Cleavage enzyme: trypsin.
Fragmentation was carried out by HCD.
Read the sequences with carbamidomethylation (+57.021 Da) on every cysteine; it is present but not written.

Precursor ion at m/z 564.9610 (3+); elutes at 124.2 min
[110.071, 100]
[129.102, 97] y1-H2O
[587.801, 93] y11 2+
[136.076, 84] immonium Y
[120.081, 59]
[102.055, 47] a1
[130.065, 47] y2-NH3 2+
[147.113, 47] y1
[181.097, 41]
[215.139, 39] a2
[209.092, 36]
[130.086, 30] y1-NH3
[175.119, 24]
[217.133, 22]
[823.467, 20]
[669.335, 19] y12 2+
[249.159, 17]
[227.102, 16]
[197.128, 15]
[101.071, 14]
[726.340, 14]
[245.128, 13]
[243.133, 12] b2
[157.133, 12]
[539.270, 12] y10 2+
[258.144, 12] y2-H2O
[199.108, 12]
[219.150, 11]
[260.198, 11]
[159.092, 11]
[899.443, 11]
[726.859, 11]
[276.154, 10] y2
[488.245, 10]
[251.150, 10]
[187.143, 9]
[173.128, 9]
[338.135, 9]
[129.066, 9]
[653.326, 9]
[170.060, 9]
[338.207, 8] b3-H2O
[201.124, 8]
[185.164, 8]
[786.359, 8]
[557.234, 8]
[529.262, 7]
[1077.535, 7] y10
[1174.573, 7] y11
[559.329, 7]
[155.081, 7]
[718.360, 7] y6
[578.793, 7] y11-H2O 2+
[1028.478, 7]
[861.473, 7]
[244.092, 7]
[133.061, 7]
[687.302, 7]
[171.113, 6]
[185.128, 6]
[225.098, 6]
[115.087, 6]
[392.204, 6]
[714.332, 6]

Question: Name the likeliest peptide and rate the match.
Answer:
- ELLYPGSSKDDVIEK (confidence 99%)

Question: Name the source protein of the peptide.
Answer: Regulator of G-protein signaling 22 (RGS22, Q8NE09), residues 593 to 607.

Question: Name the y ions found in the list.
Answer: y1, y2, y6, y10, y11 and y12.

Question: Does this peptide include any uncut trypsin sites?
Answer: The peptide has 1, after K9.

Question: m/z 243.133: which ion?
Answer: That peak, m/z 243.133, is b2: the first 2 residues (EL), charge 1+.